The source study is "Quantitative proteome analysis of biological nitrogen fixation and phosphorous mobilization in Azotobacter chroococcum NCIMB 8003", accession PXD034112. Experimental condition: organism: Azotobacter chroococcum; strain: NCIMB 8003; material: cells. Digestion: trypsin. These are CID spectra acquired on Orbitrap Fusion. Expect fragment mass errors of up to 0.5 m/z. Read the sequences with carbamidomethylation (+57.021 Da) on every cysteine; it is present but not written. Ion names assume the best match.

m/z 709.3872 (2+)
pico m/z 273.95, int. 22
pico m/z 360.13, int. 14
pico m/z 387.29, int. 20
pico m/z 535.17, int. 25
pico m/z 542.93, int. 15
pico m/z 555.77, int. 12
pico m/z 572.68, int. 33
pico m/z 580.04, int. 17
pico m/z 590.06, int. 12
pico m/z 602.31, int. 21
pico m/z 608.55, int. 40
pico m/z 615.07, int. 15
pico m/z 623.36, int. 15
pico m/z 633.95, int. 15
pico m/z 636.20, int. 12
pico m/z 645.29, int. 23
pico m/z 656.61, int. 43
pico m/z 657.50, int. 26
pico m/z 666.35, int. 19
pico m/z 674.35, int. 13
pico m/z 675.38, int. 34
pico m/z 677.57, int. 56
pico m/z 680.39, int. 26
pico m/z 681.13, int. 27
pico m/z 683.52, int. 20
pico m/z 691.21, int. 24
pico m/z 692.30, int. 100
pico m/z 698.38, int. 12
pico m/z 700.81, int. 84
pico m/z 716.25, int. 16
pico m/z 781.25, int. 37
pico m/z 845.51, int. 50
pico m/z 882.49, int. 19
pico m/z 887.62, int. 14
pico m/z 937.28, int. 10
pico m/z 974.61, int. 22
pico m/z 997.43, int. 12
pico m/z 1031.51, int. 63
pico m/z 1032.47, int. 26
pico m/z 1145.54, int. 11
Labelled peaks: b3 at 273.95, b4 at 387.29, y11^2 or b12^2 at 572.68, y6 at 602.31, y12^2 at 608.55, a7 at 674.35, prec-H2O^2 at 700.81, y7 at 716.25, y8 at 845.51, b9 at 887.62, y9 at 974.61, b10-H2O at 997.43, y10 at 1031.51, y10 isotope at 1032.47
Possible sequences:
  MAALGEENAKAGKK, 99%
Elemental formula: C59H104N18O20S; Calculated monoisotopic mass: 1416.7395 Da; Explained intensity: 40%; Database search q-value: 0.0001; Precursor neutral mass: 1416.760 Da; Order taken from the database: M1-A2, K10-K14